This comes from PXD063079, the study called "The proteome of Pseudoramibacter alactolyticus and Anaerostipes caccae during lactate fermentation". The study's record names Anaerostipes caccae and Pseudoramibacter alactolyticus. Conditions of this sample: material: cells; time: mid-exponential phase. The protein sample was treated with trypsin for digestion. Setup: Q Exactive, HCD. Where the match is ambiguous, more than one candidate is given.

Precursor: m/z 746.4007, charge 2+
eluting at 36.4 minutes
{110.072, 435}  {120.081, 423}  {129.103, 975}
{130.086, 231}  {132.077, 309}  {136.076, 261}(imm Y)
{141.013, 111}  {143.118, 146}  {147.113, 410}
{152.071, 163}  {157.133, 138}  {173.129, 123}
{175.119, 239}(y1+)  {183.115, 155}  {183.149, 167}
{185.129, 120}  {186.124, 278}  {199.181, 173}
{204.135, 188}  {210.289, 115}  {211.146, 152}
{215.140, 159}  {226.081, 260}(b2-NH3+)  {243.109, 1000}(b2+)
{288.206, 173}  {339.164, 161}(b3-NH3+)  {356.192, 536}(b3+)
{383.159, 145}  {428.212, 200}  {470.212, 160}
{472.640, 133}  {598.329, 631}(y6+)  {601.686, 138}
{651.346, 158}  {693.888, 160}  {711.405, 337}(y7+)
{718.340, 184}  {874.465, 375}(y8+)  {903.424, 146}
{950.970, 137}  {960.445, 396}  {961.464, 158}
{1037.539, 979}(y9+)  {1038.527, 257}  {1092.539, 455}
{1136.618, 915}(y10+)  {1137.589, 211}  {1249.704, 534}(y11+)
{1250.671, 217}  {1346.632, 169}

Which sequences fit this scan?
{"NQIVYYLGPTPAR": 0.99}

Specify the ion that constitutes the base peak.
m/z 243.109 is assigned as b2+, that is, the first 2 residues (NQ), charge 1+.

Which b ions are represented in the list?
b2 and b3.

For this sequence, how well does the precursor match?
Calculated m/z 746.4014 implies an error of -0.9 ppm.